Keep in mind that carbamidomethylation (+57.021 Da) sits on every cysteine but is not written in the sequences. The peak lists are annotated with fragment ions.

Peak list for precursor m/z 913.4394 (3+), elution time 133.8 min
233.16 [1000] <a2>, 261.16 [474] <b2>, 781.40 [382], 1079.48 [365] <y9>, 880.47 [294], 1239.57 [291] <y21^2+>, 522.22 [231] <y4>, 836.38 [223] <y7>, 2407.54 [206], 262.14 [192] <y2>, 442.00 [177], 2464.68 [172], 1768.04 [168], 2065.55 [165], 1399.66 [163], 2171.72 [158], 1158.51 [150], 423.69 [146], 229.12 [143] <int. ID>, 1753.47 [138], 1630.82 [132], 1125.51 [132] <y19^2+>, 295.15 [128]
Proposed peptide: FLIDGFPRNEDNLQGWNTVMEDK (0.90)
Modified residues: none
Intensity explained: 54%
Backbone bonds with an ion: 6 of 22
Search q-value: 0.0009
Taxon: Sparus aurata
Precursor neutral mass: 2737.296 Da
Order taken from the database: F1-L2, I3-D4, G5-Q14, G15-W16, N17-V19, M20-E21, D22-K23

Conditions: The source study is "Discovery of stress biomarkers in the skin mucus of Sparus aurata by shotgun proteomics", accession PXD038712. Sample species: Sparus aurata. Experimental condition: material: skin mucus; treatment: hypoxia. Digestion: trypsin. Data acquired on Q Exactive.